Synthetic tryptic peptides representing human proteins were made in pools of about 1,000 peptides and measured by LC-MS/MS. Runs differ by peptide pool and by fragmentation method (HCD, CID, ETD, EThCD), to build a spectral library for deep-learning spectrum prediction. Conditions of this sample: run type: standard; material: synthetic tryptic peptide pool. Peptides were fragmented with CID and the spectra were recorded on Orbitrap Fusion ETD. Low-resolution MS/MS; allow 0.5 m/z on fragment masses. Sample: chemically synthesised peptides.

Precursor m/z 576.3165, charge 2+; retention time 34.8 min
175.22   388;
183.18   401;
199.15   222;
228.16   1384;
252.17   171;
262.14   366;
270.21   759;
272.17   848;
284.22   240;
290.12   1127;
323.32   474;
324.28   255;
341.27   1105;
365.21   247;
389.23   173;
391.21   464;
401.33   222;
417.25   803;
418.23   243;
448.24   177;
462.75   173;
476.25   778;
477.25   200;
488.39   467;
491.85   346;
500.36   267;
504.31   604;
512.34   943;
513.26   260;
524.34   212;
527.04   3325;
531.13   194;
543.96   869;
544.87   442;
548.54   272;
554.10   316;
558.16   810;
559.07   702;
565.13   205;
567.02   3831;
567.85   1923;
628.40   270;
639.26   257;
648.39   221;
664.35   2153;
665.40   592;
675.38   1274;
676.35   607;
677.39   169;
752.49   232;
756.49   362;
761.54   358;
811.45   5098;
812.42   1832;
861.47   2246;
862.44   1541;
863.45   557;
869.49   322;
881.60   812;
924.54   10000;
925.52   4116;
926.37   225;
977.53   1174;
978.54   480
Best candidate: VKLFC[Carbamidomethyl]LTDR
Estimated confidence: very strong
Elemental formula: C51H86N14O14S
Monoisotopic mass: 1150.6169 Da
Precursor mass error: +1.4 ppm
Matched intensity: 64%
Cleavages seen: 8 of 8
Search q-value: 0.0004
Order not shown by the fragments: none
Assignments:
y1+	175.22
y2+	290.12
y3+	391.21
y4+	504.31
y5+	664.35
y6+	811.45
y7+	924.54
y8++	527.04
b2+	228.16
b3+	341.27
b4+	488.39
b5+	648.39
b6+	761.54
b8+	977.53
y2-H2O+	272.17
b3-H2O+	323.32
p-H2O++	567.02
y5+ isotope	665.40
y6+ isotope	812.42
y7+ isotope	925.52
b8+ isotope	978.54